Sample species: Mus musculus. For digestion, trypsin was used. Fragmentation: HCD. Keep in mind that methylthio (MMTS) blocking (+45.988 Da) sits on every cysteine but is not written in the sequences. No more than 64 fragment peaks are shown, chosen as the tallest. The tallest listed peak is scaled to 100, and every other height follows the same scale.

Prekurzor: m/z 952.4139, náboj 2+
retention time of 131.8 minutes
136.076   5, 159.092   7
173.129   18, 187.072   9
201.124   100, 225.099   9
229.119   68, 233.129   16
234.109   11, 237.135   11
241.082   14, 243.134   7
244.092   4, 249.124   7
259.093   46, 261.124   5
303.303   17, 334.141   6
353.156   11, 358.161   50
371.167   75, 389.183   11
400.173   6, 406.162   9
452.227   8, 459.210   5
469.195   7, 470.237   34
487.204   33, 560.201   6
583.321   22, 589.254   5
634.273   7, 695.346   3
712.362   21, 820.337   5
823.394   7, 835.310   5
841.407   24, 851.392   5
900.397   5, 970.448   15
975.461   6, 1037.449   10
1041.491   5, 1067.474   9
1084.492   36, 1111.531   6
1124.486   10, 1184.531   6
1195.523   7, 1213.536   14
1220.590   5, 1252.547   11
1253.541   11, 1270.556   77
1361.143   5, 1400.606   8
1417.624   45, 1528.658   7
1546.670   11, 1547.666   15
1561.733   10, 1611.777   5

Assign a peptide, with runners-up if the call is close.
DLEEFGENEEEIVHSQ (confidence 0.99)

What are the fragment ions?
187.072	internal GE
201.124	a(2)
225.099	internal HS
229.119	b(2)
234.109	y(2)
237.135	internal VH
241.082	internal EE-H2O
243.134	internal LE
244.092	internal EN
259.093	internal EE
334.141	internal EFG
353.156	y(3)-H2O
358.161	b(3)
371.167	y(3)
406.162	internal EEF
452.227	y(4)-H2O
459.210	a(4)
469.195	b(4)-H2O
470.237	y(4)
487.204	b(4)
583.321	y(5)
634.273	b(5)
712.362	y(6)
820.337	b(7)
823.394	y(7)-H2O
841.407	y(7)
970.448	y(8)
1067.474	y(9)-NH3
1084.492	y(9)
1195.523	y(10)-H2O
1213.536	y(10)
1252.547	y(11)-H2O
1253.541	y(11)-NH3
1270.556	y(11)
1400.606	y(12)-NH3
1417.624	y(12)
1528.658	y(13)-H2O
1546.670	y(13)
1547.666	y(13) isotope

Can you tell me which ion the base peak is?
The m/z 201.124 peak is a(2), meaning the first 2 residues (DL), charge 1+, minus CO.